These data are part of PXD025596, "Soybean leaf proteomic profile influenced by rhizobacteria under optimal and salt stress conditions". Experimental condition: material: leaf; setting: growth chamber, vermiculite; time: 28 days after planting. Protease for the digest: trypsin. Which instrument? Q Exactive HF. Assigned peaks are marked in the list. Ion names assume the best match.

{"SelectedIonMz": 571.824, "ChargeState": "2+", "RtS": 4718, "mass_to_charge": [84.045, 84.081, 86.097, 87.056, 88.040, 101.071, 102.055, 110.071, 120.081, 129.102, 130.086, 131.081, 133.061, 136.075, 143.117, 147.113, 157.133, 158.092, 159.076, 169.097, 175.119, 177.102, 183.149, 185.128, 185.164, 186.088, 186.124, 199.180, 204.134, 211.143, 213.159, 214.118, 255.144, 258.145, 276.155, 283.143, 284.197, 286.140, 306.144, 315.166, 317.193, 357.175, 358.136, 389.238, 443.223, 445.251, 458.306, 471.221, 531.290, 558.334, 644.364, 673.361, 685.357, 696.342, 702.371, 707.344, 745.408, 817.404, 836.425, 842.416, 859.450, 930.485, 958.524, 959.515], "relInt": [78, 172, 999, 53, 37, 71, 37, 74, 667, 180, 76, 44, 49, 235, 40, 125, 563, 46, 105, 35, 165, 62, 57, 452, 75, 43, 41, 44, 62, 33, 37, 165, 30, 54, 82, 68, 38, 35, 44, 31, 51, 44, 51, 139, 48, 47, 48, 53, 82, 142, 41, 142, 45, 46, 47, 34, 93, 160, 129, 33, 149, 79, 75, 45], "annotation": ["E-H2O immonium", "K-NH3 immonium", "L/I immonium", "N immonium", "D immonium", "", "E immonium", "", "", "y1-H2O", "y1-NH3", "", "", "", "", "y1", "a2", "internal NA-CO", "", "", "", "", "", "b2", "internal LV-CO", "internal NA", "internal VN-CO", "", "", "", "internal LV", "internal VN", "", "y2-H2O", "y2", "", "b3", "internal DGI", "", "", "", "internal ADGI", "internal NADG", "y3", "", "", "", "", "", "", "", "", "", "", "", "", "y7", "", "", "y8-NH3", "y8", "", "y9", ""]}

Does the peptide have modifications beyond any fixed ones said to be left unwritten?
No reportable modification.

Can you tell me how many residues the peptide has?
Number of residues: 11.

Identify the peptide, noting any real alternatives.
- ALVNADGIIEK	99%
Further peaks fit a co-eluting peptide: TGFYDLQAAR [z=2] - b2 159.076, y1 175.119, b3 306.144, y3 317.193, y4 445.251, y5 558.334, y6 673.361, y7 836.425